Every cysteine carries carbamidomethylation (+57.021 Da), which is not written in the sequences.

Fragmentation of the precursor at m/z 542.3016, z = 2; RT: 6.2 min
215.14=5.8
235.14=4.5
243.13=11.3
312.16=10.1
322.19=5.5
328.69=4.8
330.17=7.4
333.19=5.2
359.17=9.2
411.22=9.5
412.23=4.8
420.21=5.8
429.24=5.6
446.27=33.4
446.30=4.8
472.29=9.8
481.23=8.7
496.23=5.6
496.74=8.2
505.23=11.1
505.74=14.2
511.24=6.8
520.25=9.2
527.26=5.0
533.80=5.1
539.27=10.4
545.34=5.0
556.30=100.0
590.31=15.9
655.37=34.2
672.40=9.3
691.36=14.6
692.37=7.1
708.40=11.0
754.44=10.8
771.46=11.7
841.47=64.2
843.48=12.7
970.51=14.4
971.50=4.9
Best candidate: LESVVPHFR
ID confidence: 99%
Monoisotopic mass: 1082.5873 Da; Precursor error: +1.3 ppm; Intensity explained: 54%; Backbone bonds with an ion: 6 of 8; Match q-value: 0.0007; Measured neutral mass: 1082.589 Da
Assigned peaks: 215.14 a_2, 243.13 b_2, 312.16 b_3-H2O, 322.19 y_2, 330.17 b_3, 411.22 b_4-H2O, 412.23 y_7-H2O 2+, 539.27 y_4-NH3, 556.30 y_4, 655.37 y_5, 754.44 y_6, 841.47 y_7, 970.51 y_8

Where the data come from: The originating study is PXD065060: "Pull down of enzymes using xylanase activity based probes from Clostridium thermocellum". Species of origin: Acetivibrio thermocellus DSM 2360. Sample details: strain: DSM 2360; material: secretome; medium: MTC medium with cellobiose. Peptides were produced with trypsin as the protease. Run on timsTOF HT.